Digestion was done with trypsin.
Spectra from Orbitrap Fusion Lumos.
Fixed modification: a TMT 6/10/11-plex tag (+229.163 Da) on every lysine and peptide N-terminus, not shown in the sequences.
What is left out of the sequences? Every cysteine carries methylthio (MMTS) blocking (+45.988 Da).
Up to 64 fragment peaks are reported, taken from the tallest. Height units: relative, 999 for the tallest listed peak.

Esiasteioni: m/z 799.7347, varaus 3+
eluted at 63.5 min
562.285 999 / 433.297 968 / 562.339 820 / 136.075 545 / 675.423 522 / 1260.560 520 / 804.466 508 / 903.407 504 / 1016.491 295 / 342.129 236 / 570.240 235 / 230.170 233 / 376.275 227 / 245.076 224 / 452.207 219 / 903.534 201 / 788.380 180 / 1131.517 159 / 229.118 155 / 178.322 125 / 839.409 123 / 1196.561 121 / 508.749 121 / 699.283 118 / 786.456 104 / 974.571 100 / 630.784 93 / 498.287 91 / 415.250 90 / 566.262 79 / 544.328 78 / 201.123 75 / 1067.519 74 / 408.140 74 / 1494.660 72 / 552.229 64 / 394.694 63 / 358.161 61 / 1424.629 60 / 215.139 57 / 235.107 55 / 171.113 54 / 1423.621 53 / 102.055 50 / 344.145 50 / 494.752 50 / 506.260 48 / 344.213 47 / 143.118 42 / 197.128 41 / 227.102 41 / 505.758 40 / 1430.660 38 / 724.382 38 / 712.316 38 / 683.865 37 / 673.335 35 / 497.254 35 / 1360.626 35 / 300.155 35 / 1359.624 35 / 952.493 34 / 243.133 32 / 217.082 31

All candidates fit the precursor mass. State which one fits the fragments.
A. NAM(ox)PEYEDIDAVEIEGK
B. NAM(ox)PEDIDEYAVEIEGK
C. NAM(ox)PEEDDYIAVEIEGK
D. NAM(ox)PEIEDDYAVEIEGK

Option B. Totals of matched b and y ions: 13 for A, 17 for B, 14 for C and 14 for D.

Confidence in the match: 99%
Explained peaks:
* 562.285 = b3
* 433.297 = y2
* 562.339 = y3
* 136.075 = Imm-Y
* 675.423 = y4
* 1260.560 = b9
* 804.466 = y5
* 903.407 = b6
* 1016.491 = b7
* 342.129 = internal PED
* 570.240 = internal PEDID
* 230.170 = intact tag
* 376.275 = y1
* 245.076 = internal ED
* 903.534 = y6
* 788.380 = b5
* 1131.517 = b8
* 229.118 = internal DI
* 839.409 = b6-CH4SO
* 1196.561 = b9-CH4SO
* 699.283 = internal PEDIDE
* 786.456 = y5-H2O
* 974.571 = y7
* 498.287 = b3-CH4SO
* 415.250 = b2
* 544.328 = y3-H2O
* 201.123 = internal DI-CO
* 1067.519 = b8-CH4SO
* 408.140 = internal DEY
* 1494.660 = b11
* 358.161 = internal EDI
* 1424.629 = b10 M+1
* 215.139 = internal EI-CO
* 235.107 = internal YA
* 171.113 = internal AV
* 1423.621 = b10
* 102.055 = Imm-E
* 344.145 = internal DID
* 344.213 = b1
* 143.118 = internal AV-CO
* 227.102 = internal PE
* 1430.660 = b11-CH4SO
* 724.382 = b5-CH4SO
* 1360.626 = b10-CH4SO M+1
* 300.155 = internal AVE
* 1359.624 = b10-CH4SO
* 952.493 = b7-CH4SO
* 243.133 = internal EI
* 217.082 = internal ED-CO